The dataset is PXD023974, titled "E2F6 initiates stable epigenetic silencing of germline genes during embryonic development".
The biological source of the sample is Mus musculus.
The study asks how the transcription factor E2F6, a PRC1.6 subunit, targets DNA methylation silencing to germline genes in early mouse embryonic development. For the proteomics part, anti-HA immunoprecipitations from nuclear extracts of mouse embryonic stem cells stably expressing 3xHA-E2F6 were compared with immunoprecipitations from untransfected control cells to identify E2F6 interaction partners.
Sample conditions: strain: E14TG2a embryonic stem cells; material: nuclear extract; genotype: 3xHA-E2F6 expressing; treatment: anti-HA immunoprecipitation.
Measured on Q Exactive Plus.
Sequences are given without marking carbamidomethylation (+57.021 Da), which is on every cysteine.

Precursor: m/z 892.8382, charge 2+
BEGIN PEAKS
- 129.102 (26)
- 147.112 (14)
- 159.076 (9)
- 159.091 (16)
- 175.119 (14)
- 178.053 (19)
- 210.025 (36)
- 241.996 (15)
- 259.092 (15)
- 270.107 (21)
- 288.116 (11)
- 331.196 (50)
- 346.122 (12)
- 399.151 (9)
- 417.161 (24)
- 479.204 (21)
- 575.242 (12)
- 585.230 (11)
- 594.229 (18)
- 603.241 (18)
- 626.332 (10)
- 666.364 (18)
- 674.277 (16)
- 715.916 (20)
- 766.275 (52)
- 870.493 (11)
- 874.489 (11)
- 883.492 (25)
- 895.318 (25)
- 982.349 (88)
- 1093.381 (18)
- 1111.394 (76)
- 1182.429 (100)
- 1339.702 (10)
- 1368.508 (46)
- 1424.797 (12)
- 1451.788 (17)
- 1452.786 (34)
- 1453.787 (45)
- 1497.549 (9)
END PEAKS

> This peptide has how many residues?
It contains 16 residues.

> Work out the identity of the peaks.
159.076: b2
159.091: imm(W)
175.119: y1
259.092: internal EE
270.107: b3-H2O
288.116: b3
346.122: internal SEE
399.151: b4-H2O
417.161: b4
479.204: y4
575.242: a5
585.230: b5-H2O
594.229: y5
603.241: b5
674.277: b6
766.275: y7
895.318: y8
982.349: y9
1093.381: y10-H2O
1111.394: y10
1182.429: y11
1368.508: y12
1497.549: y13

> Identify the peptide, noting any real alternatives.
- ASEEWAESEGDDSCGR [99%]

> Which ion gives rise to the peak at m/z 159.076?
mz=159.076; ion=b2; description=the first 2 residues (AS), charge 1+

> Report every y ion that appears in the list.
y1, y4, y5, y7, y8, y9, y10, y11, y12 and y13.

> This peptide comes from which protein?
Little elongation complex subunit 1 (Ice1, E9Q286), residues 1202 to 1217.

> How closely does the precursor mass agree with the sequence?
Calculation gives m/z 892.8368, hence an error of +1.5 ppm.